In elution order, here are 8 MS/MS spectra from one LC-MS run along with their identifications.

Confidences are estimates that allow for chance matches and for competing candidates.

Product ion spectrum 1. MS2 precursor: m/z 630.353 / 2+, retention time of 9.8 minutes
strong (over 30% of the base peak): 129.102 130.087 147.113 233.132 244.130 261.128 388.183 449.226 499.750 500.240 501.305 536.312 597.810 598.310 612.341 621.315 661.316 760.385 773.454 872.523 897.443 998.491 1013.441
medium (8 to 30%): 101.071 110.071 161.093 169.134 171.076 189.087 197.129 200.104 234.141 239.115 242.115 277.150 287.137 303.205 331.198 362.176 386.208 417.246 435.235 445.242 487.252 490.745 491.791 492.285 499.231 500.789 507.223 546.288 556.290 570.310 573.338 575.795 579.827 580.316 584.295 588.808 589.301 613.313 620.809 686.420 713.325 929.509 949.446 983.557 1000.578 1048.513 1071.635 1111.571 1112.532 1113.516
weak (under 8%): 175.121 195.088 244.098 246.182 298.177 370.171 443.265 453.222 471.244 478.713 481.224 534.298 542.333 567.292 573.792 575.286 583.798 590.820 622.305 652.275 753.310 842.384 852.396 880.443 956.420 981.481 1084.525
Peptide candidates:
- TSAQVSLKNPSK [99%]
Mods: none; Backbone bonds with an ion: 10 of 11; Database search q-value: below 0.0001; Precursor neutral mass: 1258.691 Da
Ions assigned: 147.113: y1; 331.198: y3; 445.242: y4; 573.338: y5; 686.420: y6; 773.454: y7; 872.523: y8; 1000.578: y9; 500.789: y9(2+); 536.312: y10(2+); 579.827: y11(2+); 189.087: b2; 388.183: b4; 487.252: b5; 929.509: b9; 129.102: y1-H2O; 130.087: y1-NH3; 983.557: y9-NH3; 491.791: y9-H2O(2+); 492.285: y9-NH3(2+); 171.076: b2-H2O; 242.115: b3-H2O; 370.171: b4-H2O; 161.093: a2; 287.137: SAQ internal; 443.265: SLKN internal; 101.071: imm Q
Likely interfering peptide: M[Oxidation]LTHVDENGVK, charge 2, m/z 629.81; its peaks: 246.182: y2; 261.128: b2; 303.205: y3; 362.176: b3; 417.246: y4; 499.231: b4; 546.288: y5; 661.316: y6; 713.325: b6; 760.385: y7; 897.443: y8; 956.420: b8; 998.491: y9; 1013.441: b9; 1111.571: y10

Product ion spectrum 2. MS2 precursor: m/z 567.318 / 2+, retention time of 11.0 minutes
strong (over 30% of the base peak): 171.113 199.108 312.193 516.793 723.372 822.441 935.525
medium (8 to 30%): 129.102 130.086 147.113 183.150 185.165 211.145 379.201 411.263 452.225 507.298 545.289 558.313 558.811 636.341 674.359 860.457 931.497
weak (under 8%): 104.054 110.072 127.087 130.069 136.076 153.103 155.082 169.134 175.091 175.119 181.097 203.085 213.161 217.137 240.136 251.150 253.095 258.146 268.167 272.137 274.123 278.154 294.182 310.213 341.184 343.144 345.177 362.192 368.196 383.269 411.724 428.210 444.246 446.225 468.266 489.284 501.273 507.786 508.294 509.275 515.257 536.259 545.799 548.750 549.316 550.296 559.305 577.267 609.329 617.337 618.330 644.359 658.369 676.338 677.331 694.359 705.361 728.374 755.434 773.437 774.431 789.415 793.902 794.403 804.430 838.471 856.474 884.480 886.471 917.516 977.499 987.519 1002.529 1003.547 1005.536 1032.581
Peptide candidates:
- TPIVSEKTMK [99%]
Mods: none; Backbone bonds with an ion: 9 of 9; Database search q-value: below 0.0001; Precursor neutral mass: 1132.621 Da
Ions assigned: 147.113: y1; 278.154: y2; 379.201: y3; 507.298: y4; 636.341: y5; 723.372: y6; 362.192: y6(2+); 822.441: y7; 411.724: y7(2+); 935.525: y8; 468.266: y8(2+); 1032.581: y9; 516.793: y9(2+); 199.108: b2; 312.193: b3; 411.263: b4; 755.434: b7; 856.474: b8; 987.519: b9; 129.102: y1-H2O; 130.086: y1-NH3; 489.284: y4-H2O; 618.330: y5-H2O; 705.361: y6-H2O; 804.430: y7-H2O; 917.516: y8-H2O; 507.786: y9-H2O(2+); 181.097: b2-H2O; 294.182: b3-H2O; 609.329: b6-H2O; 838.471: b8-H2O; 171.113: a2; 383.269: a4; 558.313: p-H2O(2+); 183.150: PI-CO internal; 185.165: IV-CO internal; 211.145: PI internal; 213.161: IV internal; 240.136: EK-H2O internal; 258.146: EK internal; 310.213: PIV internal; 345.177: SEK internal; 444.246: VSEK internal; 446.225: SEKT internal; 104.054: imm M; 558.811: p-H2O(2+) iso1

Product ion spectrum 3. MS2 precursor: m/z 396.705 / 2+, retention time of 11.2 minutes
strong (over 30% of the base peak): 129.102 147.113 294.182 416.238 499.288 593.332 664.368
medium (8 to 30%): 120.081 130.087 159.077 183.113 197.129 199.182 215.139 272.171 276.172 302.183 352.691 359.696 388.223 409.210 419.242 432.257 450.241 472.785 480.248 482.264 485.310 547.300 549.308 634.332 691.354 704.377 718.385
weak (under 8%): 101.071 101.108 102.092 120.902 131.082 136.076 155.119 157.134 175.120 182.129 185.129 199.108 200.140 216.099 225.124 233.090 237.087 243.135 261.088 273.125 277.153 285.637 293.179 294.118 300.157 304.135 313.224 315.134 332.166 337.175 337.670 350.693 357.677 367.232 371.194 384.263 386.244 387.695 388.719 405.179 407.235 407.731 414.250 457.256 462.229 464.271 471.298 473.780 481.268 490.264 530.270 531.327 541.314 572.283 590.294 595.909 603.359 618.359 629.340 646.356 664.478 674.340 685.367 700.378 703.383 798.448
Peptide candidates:
- TGSQFPR [90%]
Mods: none; Backbone bonds with an ion: 6 of 6; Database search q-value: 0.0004; Precursor neutral mass: 791.395 Da
Ions assigned: 175.120: y1; 272.171: y2; 419.242: y3; 547.300: y4; 634.332: y5; 691.354: y6; 159.077: b2; 530.270: y4-NH3; 337.175: y6-H2O(2+); 337.670: y6-NH3(2+); 131.082: a2; 387.695: p-H2O(2+); 101.071: imm Q; 120.081: imm F
Likely interfering peptide: KAIADFK, charge 2, m/z 396.74; its peaks: 147.113: y1; 200.140: b2; 294.182: y2; 313.224: b3; 384.263: b4; 409.210: y3; 480.248: y4; 499.288: b5; 593.332: y5; 646.356: b6; 664.368: y6

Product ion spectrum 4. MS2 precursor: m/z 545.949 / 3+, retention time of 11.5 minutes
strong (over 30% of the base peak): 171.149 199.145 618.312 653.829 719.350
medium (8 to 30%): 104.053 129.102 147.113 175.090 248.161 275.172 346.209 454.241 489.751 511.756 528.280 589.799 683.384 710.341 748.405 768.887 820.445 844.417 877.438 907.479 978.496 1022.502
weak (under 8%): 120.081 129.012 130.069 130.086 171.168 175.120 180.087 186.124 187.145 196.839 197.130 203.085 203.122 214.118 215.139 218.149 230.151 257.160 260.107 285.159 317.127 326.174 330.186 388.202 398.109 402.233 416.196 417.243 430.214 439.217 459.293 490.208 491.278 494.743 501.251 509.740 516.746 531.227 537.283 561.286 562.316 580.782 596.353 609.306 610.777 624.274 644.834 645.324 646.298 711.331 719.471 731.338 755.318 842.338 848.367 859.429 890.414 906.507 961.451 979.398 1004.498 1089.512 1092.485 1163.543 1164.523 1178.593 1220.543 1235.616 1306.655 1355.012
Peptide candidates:
- VVMAGGVDSHSHIAGAK [99%]
Mods: none; Backbone bonds with an ion: 16 of 16; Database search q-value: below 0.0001; Precursor neutral mass: 1634.825 Da
Ions assigned: 147.113: y1; 218.149: y2; 275.172: y3; 346.209: y4; 459.293: y5; 230.151: y5(2+); 596.353: y6; 683.384: y7; 820.445: y8; 907.479: y9; 454.241: y9(2+); 1022.502: y10; 511.756: y10(2+); 561.286: y11(2+); 1178.593: y12; 589.799: y12(2+); 1235.616: y13; 618.312: y13(2+); 1306.655: y14; 653.829: y14(2+); 719.350: y15(2+); 768.887: y16(2+); 199.145: b2; 330.186: b3; 129.102: y1-H2O; 130.086: y1-NH3; 257.160: y3-H2O; 1004.498: y10-H2O; 609.306: y13-H2O(2+); 710.341: y15-H2O(2+); 171.149: a2; 175.090: MA-CO internal; 203.085: MA internal; 214.118: GGV internal; 260.107: MAG internal; 317.127: MAGG internal; 104.053: imm M
Likely interfering peptide: ITEWAKDTK, charge 2, m/z 546.29; its peaks: 215.139: b2; 248.161: y2; 748.405: y6; 844.417: b7; 877.438: y7; 978.496: y8

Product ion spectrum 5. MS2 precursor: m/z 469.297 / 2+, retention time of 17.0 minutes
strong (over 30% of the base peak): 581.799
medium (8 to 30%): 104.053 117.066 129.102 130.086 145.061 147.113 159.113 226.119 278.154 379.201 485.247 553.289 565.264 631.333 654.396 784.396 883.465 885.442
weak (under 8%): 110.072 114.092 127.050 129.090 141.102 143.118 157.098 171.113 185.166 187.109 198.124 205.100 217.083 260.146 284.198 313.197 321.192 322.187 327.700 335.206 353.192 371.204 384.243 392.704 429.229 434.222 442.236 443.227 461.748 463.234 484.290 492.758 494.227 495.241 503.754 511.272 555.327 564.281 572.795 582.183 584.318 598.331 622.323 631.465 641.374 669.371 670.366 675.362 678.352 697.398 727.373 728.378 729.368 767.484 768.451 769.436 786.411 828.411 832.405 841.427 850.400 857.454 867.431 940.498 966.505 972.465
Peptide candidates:
- GLIVAIHSK [99%]
Mods: none; Backbone bonds with an ion: 6 of 8; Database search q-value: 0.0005; Precursor neutral mass: 936.579 Da
Ions assigned: 147.113: y1; 371.204: y3; 484.290: y4; 555.327: y5; 654.396: y6; 327.700: y6(2+); 767.484: y7; 384.243: y7(2+); 171.113: b2; 284.198: b3; 129.102: y1-H2O; 130.086: y1-NH3; 353.192: y3-H2O; 143.118: a2; 110.072: imm H
Likely interfering peptide: GSVGVRGDIADTMK, charge 3, m/z 469.24; its peaks: 145.061: b2; 278.154: y2; 379.201: y3; 494.227: y4; 565.264: y5; 678.352: y6; 850.400: y8

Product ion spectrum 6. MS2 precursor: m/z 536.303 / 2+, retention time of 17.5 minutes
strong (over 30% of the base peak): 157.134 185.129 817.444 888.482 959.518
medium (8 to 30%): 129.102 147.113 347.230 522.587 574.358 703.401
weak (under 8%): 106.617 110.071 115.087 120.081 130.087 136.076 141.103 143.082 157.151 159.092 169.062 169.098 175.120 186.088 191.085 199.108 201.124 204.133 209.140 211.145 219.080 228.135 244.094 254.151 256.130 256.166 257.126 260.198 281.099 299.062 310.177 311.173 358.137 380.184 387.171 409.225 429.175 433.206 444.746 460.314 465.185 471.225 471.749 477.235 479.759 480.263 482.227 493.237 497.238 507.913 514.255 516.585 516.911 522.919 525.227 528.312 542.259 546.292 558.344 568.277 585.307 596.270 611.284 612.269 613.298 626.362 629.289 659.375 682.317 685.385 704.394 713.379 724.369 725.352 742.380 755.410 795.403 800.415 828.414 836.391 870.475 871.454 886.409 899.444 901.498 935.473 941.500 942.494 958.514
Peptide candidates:
- IGFQATHLGK [90%]
Mods: none; Backbone bonds with an ion: 5 of 9; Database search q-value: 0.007; Precursor neutral mass: 1070.591 Da
Ions assigned: 147.113: y1; 204.133: y2; 626.362: y6; 901.498: y8; 958.514: y9; 479.759: y9(2+); 129.102: y1-H2O; 130.087: y1-NH3; 110.071: imm H; 120.081: imm F; 480.263: y9(2+) iso1

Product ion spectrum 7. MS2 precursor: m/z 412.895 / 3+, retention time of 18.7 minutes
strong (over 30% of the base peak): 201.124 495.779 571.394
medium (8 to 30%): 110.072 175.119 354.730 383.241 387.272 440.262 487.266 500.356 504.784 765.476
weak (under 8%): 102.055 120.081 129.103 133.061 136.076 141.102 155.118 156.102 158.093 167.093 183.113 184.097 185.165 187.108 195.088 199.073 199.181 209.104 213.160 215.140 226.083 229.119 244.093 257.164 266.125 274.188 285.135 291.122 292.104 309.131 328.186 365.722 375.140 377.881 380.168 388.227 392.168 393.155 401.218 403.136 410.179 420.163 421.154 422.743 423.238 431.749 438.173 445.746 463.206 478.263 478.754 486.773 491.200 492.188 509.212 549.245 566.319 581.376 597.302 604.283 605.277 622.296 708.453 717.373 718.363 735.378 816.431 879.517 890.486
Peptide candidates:
- DIENGHALIVR [99%]
Mods: none; Backbone bonds with an ion: 9 of 10; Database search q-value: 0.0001; Precursor neutral mass: 1235.663 Da
Ions assigned: 175.119: y1; 274.188: y2; 387.272: y3; 500.356: y4; 571.394: y5; 708.453: y6; 354.730: y6(2+); 765.476: y7; 383.241: y7(2+); 879.517: y8; 440.262: y8(2+); 504.784: y9(2+); 229.119: b2; 158.093: y1-NH3; 257.164: y2-NH3; 431.749: y8-NH3(2+); 495.779: y9-H2O(2+); 201.124: a2; 167.093: GH-CO internal; 185.165: IV-CO internal; 195.088: GH internal; 209.104: HA internal; 213.160: IV internal; 226.083: EN-H2O internal; 244.093: EN internal; 266.125: GHA internal; 309.131: NGH internal; 380.168: NGHA internal; 438.173: ENGH internal; 102.055: imm E; 110.072: imm H

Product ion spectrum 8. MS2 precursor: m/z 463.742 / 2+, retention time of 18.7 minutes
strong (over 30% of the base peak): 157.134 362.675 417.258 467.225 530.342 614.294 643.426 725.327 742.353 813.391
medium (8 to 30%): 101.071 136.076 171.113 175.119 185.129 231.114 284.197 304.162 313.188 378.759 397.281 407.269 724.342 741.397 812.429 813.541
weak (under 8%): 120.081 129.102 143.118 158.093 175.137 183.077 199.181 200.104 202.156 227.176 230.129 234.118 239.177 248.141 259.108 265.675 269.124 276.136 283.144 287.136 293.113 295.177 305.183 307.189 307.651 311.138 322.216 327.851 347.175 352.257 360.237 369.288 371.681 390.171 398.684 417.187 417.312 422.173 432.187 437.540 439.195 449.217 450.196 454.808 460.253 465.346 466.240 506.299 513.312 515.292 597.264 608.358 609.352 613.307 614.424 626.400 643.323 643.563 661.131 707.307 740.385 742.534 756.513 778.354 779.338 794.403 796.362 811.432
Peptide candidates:
- LAQFYER [99%]
Mods: none; Backbone bonds with an ion: 6 of 6; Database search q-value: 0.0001; Precursor neutral mass: 925.469 Da
Ions assigned: 175.119: y1; 304.162: y2; 467.225: y3; 614.294: y4; 307.651: y4(2+); 742.353: y5; 371.681: y5(2+); 813.391: y6; 185.129: b2; 313.188: b3; 460.253: b4; 158.093: y1-NH3; 287.136: y2-NH3; 449.217: y3-H2O; 450.196: y3-NH3; 597.264: y4-NH3; 724.342: y5-H2O; 725.327: y5-NH3; 362.675: y5-H2O(2+); 796.362: y6-NH3; 398.684: y6-NH3(2+); 295.177: b3-H2O; 157.134: a2; 200.104: AQ internal; 248.141: QF-CO internal; 276.136: QF internal; 283.144: FY-CO internal; 293.113: YE internal; 311.138: FY internal; 439.195: QFY internal; 101.071: imm Q; 120.081: imm F; 136.076: imm Y
Likely interfering peptide: IGILIGGKR, charge 2, m/z 463.81; its peaks: 171.113: b2; 284.197: b3; 360.237: y3; 397.281: b4; 417.258: y4; 530.342: y5; 643.426: y6; 756.513: y7

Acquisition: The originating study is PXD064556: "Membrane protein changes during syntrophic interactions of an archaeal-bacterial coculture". The study's record names Nitratidesulfovibrio vulgaris str. Hildenborough and Methanococcus maripaludis S2. Recorded for this sample: treatment: monoculture; material: whole cells; medium: CCMA medium, anaerobic, 37 °C; time: stationary phase. enzyme=trypsin. The instrument was Orbitrap Exploris 480, and the fragmentation method was HCD.